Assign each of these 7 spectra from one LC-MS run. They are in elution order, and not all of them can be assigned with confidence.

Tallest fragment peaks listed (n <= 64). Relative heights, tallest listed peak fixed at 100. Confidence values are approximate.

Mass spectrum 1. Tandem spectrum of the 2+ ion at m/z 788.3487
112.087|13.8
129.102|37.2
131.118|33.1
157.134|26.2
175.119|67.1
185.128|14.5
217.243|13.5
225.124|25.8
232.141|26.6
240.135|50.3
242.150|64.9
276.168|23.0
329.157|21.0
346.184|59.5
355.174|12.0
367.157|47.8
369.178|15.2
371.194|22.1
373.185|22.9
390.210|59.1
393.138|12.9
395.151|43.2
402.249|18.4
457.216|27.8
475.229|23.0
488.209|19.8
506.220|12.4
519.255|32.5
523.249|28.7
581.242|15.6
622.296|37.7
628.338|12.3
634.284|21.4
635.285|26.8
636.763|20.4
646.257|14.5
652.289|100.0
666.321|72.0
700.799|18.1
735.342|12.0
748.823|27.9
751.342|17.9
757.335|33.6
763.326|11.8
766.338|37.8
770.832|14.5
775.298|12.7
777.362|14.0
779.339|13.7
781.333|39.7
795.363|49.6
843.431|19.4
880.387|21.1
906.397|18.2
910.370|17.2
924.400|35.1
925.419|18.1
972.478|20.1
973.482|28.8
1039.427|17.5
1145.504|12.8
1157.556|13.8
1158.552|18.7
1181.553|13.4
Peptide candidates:
1. IQEKEEEFENTR and an aluminium ion in place of three protons (+23.958 Da), position not fixed by the fragments, 0.90
Precursor neutral mass: 1574.683 Da
Peak annotations:
b5	652.289
y5	666.321
y1	175.119
b2	242.150
y3	390.210
y6	795.363
a3	367.157
b3	395.151
b6	781.333
y7	924.400
y4	519.255
b4	523.249
b2-NH3	225.124
y2	276.168
y3-NH3	373.185
b5-H2O	634.284
y7-H2O	906.397
b8-H2O	1039.427
b7	910.370
immonium R-NH3	112.087
precursor-H2O^2+	779.339
y9	1181.553
b4-NH3	506.220
b6-H2O	763.326

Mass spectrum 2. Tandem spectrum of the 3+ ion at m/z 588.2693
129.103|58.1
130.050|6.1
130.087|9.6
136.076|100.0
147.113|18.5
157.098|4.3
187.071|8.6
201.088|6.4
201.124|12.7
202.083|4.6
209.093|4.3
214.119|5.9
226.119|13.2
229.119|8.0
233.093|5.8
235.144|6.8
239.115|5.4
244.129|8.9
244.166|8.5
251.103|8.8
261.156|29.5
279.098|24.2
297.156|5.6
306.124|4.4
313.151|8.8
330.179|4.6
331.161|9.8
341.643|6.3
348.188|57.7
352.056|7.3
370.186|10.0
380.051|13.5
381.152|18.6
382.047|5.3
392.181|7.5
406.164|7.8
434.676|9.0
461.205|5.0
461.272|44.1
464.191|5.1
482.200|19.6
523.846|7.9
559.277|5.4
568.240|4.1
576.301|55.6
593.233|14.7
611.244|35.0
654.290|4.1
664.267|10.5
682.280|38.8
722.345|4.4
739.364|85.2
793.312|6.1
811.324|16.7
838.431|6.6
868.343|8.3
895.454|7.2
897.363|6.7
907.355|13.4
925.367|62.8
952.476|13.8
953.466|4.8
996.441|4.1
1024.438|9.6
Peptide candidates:
1. GEH(cam)TEAEGGVYDISNK, 0.40
2. (cam)-GEHTEAEGGVYDISNK, 0.30
3. none of these, 0.30
These differ only in where the modification sits.
Precursor neutral mass: 1761.786 Da
Peak annotations, assuming the first:
immonium Y	136.076
y6	739.364
b9	925.367
y1-H2O	129.103
y3	348.188
y5	576.301
y4	461.272
b6	682.280
b5	611.244
y2	261.156
internal-YD	279.098
b4	482.200
b3	381.152
y1	147.113
b7	811.324
b5-H2O	593.233
y9	952.476
b9-H2O	907.355
internal-IS	201.124
b6-H2O	664.267
y6^2+	370.186
y3-NH3	331.161
y1-NH3	130.087
b10	1024.438
b8^2+	434.676
y2-NH3	244.129
internal-YD-CO	251.103
b2	187.071
b8	868.343
internal-DI	229.119
b7^2+	406.164
internal-YDI	392.181
y8	895.454
y7	838.431
internal-EA	201.088
b6^2+	341.643
b7-H2O	793.312
internal-GGV	214.119
y5-NH3	559.277
b4-H2O	464.191
internal-SN	202.083
y3-H2O	330.179
b5^2+	306.124
internal-GV	157.098
a6	654.290
a10	996.441

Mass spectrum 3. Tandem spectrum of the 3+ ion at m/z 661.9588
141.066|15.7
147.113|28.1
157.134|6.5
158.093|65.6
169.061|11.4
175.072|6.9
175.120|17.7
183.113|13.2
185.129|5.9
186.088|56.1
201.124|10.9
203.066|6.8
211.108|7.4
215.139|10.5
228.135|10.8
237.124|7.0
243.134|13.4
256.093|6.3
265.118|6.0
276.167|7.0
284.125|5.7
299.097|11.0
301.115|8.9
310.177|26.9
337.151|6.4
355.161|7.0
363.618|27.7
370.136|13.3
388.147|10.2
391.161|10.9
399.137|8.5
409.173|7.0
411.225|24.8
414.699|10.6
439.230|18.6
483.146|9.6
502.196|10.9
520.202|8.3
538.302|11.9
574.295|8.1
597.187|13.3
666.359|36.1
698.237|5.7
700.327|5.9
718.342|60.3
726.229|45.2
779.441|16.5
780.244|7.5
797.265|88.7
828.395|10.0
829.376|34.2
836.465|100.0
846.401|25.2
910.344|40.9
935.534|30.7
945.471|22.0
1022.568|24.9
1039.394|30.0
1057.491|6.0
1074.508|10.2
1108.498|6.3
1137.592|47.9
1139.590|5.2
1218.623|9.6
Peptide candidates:
1. NAGSENEALEVQGSYTYK with an aluminium ion in place of three protons (+23.958 Da); the site is not settled, 0.45
2. NAGSENEAIEVQGSYTYK plus an aluminium ion in place of three protons (+23.958 Da), site not determined, 0.45
Leucine and isoleucine cannot be told apart here.
Precursor neutral mass: 1982.855 Da
Peak annotations, assuming the first:
b8	797.265
a2	158.093
y6	718.342
b2	186.088
b7	726.229
b9	910.344
y7-NH3	829.376
b10	1039.394
y1	147.113
y2	310.177
y7	846.401
y3	411.225
y8	945.471
internal-LE	243.134
b6	597.187
b2-NH3	169.061
internal-VQ	228.135
y7-H2O^2+	414.699
internal-LE-CO	215.139
y9	1074.508
y7-H2O	828.395
b5	483.146
b8-NH3	780.244
internal-YT-CO	237.124
internal-GSYT	409.173
internal-AL-CO	157.134
internal-YT	265.118
y9-NH3	1057.491
y6-H2O	700.327
internal-AL	185.129
a7	698.237

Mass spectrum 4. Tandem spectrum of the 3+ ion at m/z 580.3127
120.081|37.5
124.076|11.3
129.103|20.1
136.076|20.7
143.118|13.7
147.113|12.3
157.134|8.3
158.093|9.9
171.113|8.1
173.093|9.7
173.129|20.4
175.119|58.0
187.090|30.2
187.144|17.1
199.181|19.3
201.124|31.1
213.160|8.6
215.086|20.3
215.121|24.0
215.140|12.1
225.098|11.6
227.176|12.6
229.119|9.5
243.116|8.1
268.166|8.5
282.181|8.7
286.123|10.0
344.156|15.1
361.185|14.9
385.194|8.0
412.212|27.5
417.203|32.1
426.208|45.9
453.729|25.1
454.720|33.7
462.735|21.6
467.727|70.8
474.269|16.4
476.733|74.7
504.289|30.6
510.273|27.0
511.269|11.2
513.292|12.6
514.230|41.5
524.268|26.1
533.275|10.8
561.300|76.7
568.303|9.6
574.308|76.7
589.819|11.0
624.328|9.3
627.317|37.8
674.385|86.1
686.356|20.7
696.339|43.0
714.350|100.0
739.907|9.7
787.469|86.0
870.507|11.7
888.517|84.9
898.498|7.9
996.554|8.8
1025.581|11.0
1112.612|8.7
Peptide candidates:
1. M(ox)LAAE(-h2o)LSHTLLSLGER, 0.75
2. none of these, 0.25
Precursor neutral mass: 1737.916 Da
Peak annotations:
b7	714.350
y6	674.385
y7	787.469
y8	888.517
y5	561.300
precursor-H2O^3+	574.308
b9^2+	476.733
b9-H2O^2+	467.727
y1	175.119
b8^2+	426.208
b7-H2O	696.339
b5	514.230
b6	627.317
b8-H2O^2+	417.203
internal-LS	201.124
y9-H2O^2+	504.289
b10-H2O^2+	524.268
a7	686.356
internal-LS-CO	173.129
internal-LL-CO	199.181
internal-TL-CO	187.144
y4	474.269
y3-NH3	344.156
y3	361.185
internal-LG-CO	143.118
y9^2+	513.292
internal-LL	227.176
internal-TL	215.140
y8-H2O	870.507
internal-SH	225.098
y9	1025.581
b11^2+	589.819
b10^2+	533.275
y1-NH3	158.093
y14^2+	739.907
b12-H2O^2+	624.328
y10	1112.612
b3-CH4SO	268.166
b2-H2O	243.116
internal-LG	171.113
b4-H2O	385.194

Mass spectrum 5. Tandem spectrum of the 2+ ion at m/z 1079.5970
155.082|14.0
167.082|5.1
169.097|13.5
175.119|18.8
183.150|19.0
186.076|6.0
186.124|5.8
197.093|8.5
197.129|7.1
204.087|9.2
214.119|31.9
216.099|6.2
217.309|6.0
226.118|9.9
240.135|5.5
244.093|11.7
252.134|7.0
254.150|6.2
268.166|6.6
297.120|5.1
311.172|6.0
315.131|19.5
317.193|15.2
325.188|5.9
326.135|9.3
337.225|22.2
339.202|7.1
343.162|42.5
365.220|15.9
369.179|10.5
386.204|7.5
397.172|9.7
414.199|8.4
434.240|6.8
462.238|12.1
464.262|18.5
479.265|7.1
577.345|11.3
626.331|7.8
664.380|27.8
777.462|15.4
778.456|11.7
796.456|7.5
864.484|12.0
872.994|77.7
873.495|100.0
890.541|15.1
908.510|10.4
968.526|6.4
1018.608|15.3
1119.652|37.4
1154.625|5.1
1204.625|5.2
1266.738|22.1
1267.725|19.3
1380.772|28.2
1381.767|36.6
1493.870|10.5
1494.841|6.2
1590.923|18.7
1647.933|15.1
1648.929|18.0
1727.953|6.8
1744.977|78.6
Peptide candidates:
1. VNEAPGPINFTQLLSLFAAR, 0.99
Error: +9.8 ppm; Bonds covered: 14 of 19; Precursor neutral mass: 2157.179 Da
Peak annotations:
y16^2+ 13C	873.495
y16	1744.977
y16^2+	872.994
b3	343.162
y10	1119.652
y12 13C	1381.767
b2	214.119
y12	1380.772
y6	664.380
internal-NEA	315.131
y1	175.119
y4	464.262
y15 13C	1648.929
internal-PGPI	365.220
y7	777.462
y9	1018.608
y3	317.193
y8	890.541
y15	1647.933
internal-PG	155.082
internal-AP	169.097
y16-NH3^2+	864.484
internal-NE	244.093
y5	577.345
y17^2+	908.510
internal-APG	226.118
b4-NH3	397.172
b3-NH3	326.135
b2-NH3	197.093
b4	414.199
internal-PGPINF	626.331
a4	386.204
internal-PGPIN	479.265
internal-PGP	252.134
y16-NH3	1727.953
internal-GPI	268.166
internal-NE-CO	216.099
internal-PIN	325.188
a2	186.124
internal-NEA-H2O	297.120

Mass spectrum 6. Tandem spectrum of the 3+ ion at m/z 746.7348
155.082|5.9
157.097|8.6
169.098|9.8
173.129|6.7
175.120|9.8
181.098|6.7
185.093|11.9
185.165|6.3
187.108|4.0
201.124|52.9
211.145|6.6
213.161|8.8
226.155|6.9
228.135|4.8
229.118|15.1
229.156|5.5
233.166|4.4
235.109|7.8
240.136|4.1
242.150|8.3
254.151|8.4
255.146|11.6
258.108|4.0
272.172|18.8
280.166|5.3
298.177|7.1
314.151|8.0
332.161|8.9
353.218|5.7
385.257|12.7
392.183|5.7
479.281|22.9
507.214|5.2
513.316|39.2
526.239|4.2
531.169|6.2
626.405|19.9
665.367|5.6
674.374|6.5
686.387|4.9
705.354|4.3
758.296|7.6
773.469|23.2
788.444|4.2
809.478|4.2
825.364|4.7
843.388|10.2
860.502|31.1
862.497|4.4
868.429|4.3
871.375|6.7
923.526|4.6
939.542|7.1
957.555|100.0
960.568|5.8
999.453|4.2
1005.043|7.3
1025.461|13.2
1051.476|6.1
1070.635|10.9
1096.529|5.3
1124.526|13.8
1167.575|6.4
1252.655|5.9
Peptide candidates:
1. DLYDINIPTVLPSFIQLPR and an aluminium ion in place of three protons (+23.958 Da), position not fixed by the fragments, 0.90
Precursor neutral mass: 2237.183 Da
Peak annotations:
y8	957.555
a2	201.124
y4	513.316
y7	860.502
y6	773.469
y8^2+	479.281
y5	626.405
y2	272.172
b2	229.118
y3	385.257
internal-PS	185.093
y2-NH3	255.146
y9	1070.635
a7	843.388
y1	175.120
internal-PSF	332.161
internal-VL	213.161
internal-PS-CO	157.097
internal-IQ	242.150
internal-PSF-H2O	314.151
internal-SF	235.109
b6	758.296
y8-H2O	939.542
internal-PTV	298.177
b7	871.375
internal-IP	211.145
internal-VL-CO	185.165
b4	531.169
b9-H2O	1051.476
b3	392.183
internal-PTV-H2O	280.166
internal-PSFIQL	686.387
internal-IN	228.135

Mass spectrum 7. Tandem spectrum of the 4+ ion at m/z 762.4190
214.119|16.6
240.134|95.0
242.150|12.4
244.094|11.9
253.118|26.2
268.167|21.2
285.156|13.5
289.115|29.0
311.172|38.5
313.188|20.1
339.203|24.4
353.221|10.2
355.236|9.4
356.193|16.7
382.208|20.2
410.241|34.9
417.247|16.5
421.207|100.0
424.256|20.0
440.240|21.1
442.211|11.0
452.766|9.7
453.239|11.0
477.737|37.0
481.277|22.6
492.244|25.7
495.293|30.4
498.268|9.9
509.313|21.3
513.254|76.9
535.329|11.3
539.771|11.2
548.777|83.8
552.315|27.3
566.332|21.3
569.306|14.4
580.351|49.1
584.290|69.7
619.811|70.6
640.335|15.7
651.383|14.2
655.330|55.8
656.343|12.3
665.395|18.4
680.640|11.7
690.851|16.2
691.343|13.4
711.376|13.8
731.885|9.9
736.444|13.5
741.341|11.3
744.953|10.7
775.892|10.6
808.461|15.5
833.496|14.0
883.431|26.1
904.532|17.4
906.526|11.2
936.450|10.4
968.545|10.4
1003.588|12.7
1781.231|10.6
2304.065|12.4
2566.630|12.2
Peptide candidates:
1. AAPAVVAAAPAVRTATLTTVVN(deam)NPGHAVSYR, 0.25
2. AAPAVVAAAPAVRTATLTTVVNN(deam)PGHAVSYR, 0.20
3. AAPAVVAAAPAVRTATLTTVVNNPGHAVSYR selected as M+1, 0.15
4. none of these, 0.40
Deamidation and a 13C precursor both add about 1 Da.
Precursor neutral mass: 3045.647 Da
Peak annotations, assuming the first:
b3	240.134
b7	580.351
b4	311.172
b5	410.241
y9-NH3^2+	492.244
b6	509.313
b18-NH3^2+	808.461
b8	651.383

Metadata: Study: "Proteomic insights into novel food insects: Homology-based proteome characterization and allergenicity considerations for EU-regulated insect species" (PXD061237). Six edible insect species were profiled by nanoflow LC-MS/MS to build homology-based protein databases and detect allergens. The design compares species rather than treatments. Recorded for this sample: material: dried whole insect powder. The digest was prepared with trypsin. The instrument used was Q Exactive HF.